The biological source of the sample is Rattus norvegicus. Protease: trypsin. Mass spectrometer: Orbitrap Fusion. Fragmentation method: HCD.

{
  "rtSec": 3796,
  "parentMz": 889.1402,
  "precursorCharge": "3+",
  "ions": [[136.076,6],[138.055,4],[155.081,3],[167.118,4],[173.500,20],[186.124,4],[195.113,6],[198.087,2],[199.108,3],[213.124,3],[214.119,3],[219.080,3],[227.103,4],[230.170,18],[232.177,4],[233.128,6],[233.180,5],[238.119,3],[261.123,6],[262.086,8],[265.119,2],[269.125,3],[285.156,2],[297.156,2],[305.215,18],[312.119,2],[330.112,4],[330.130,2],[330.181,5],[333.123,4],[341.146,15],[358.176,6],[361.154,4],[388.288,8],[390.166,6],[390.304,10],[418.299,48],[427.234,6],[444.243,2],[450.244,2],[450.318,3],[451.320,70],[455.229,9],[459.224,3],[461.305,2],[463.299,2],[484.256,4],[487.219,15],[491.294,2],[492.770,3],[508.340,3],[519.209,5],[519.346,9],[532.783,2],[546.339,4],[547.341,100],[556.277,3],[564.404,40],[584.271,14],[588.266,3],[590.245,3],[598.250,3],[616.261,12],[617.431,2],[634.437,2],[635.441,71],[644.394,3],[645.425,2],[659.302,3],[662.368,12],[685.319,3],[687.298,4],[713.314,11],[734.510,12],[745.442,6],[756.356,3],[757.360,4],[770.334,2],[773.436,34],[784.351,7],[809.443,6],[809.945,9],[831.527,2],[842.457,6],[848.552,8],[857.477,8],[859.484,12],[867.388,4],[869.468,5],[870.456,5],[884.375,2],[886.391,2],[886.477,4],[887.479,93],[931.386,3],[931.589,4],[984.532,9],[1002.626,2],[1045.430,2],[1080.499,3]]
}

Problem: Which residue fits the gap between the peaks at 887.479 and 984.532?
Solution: The interval measures 97.053 and matches proline (P), residue mass 97.053.

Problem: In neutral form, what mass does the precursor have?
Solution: 2664.399 Da. Working: subtract the proton mass 1.00728 from the m/z, then multiply by 3.

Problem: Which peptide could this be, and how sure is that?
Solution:
1. [TMTpro]-LEPENPPPYEEAM[Oxidation]NVALK[TMTpro] (prob. 0.99)

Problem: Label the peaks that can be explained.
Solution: imm Y at 136.08; int. PP-28 at 167.12; int. NV-28 at 186.12; int. PP at 195.11; int. EP-28 at 199.11; int. NV at 214.12; int. AM[Oxidation] at 219.08; int. EP at 227.10; int. PY-28 at 233.13; int. PY at 261.12; int. M[Oxidation]N at 262.09; int. NVA at 285.16; whole tag at 305.22; int. EEA-18 at 312.12; int. EEA at 330.13; int. AM[Oxidation]N at 333.12; int. PEN at 341.15; int. PPY at 358.18; int. M[Oxidation]NV at 361.15; int. PYE at 390.17; a_1 at 390.30; b_1 at 418.30; y_1 at 451.32; int. PPPY at 455.23; int. PPYE at 487.22; int. PYEE at 519.21; a_2 at 519.35; b_2 at 547.34; y_2 at 564.40; int. PPPYE at 584.27; int. PYEEA at 590.25; int. PPYEE at 616.26; y_3-18 at 617.43; y_3 at 635.44; b_3 at 644.39; int. PPYEEA at 687.30; int. PPPYEE at 713.31; y_4 at 734.51; a_4 at 745.44; b_4 at 773.44; y_5-17 at 831.53; y_5 at 848.55; a_5 at 859.48; b_5-18 at 869.47; b_5-17 at 870.46; b_5 at 887.48; y_6-64 at 931.59; b_6 at 984.53; y_7-64 at 1002.63

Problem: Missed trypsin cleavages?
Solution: Missed cleavages: none.